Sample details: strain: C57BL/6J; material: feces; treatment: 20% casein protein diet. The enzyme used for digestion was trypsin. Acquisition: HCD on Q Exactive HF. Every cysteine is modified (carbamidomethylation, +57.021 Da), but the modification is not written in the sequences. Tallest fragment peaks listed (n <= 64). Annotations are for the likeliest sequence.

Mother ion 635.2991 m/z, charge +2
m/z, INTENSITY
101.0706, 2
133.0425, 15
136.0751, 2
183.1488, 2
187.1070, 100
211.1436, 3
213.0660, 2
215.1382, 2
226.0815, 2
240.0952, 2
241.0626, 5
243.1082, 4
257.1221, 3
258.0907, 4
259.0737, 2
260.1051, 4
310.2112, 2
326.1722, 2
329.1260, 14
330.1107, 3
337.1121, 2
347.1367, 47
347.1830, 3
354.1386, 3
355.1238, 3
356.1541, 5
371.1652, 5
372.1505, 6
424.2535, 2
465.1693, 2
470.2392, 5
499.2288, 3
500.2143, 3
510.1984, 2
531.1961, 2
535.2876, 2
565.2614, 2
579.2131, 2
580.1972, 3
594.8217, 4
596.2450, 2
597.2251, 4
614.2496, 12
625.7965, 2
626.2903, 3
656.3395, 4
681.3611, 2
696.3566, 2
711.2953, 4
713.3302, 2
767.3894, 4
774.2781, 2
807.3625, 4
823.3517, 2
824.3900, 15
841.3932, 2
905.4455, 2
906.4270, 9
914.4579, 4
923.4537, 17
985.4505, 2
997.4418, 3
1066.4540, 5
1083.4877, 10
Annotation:
187.1070	y2+
347.1367	y3+
656.3395	y6+
243.1082	b2+
371.1652	b3+
499.2288	b4+
614.2496	b5+
711.2953	b6+
824.3900	b7+
923.4537	b8+
1083.4877	b9+
329.1260	y3-H2O+
226.0815	b2-NH3+
354.1386	b3-NH3+
596.2450	b5-H2O+
597.2251	b5-NH3+
807.3625	b7-NH3+
905.4455	b8-H2O+
906.4270	b8-NH3+
1066.4540	b9-NH3+
626.2903	precursor-H2O++
183.1488	internal PL-CO
211.1436	internal PL
257.1221	internal QQ
258.0907	internal CP
260.1051	internal VC
310.2112	internal PLV
326.1722	internal DPL
372.1505	internal QQD
470.2392	internal PLVC
101.0706	Imm-Q
133.0425	Imm-C(cam)
Top candidate: NQQQDPLVCPA, secure
Modifications: only the fixed ones
Molecular formula: C52H84N16O19S
Calculated monoisotopic mass: 1268.5819 Da
Mass error: +1.3 ppm
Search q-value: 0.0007
Precursor neutral mass: 1268.584 Da
Specificity: one end was not made by the enzyme